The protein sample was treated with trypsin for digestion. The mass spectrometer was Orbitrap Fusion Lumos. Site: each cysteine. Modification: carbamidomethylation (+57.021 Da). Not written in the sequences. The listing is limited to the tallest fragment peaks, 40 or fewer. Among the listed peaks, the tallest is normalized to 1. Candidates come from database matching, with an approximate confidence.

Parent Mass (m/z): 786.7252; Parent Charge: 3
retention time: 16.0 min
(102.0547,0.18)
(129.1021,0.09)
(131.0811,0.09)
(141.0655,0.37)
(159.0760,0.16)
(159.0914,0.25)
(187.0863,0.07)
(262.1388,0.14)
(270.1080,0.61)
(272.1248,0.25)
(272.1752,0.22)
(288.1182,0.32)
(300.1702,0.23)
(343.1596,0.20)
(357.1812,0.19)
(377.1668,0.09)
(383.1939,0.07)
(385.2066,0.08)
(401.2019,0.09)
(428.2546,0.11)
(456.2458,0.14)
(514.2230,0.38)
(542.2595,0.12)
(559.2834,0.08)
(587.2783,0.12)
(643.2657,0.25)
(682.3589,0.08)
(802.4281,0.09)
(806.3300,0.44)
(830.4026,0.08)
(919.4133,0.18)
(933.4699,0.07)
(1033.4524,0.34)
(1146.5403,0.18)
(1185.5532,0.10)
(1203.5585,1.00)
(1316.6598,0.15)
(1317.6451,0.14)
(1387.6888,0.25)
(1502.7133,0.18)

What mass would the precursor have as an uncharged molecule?
2357.154 Da, which is the difference m/z − 1.00728 multiplied by 3.

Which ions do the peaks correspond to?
{"y2": 262.1388, "y3": 377.1668, "y4": 514.2230, "y5": 643.2657, "y6": 806.3300, "y7": 919.4133, "y8": 1033.4524, "y9": 1146.5403, "y10": 1203.5585, "y12": 1387.6888, "y13": 1502.7133, "b2": 159.0760, "b3": 288.1182, "b4": 401.2019, "b5": 587.2783, "y1-H2O": 129.1021, "y10-H2O": 1185.5532, "b2-H2O": 141.0655, "b3-H2O": 270.1080, "b4-H2O": 383.1939, "b6-H2O": 682.3589, "a2": 131.0811, "a5": 559.2834, "int(GVD)": 272.1248, "int(LW-CO)": 272.1752, "int(LW)": 300.1702, "int(GVDA)": 343.1596, "int(LGVD)": 385.2066, "Imm-E": 102.0547, "Imm-W": 159.0914}

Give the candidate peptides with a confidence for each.
1. GTELWLGVDALGLNIYEHDDK | firm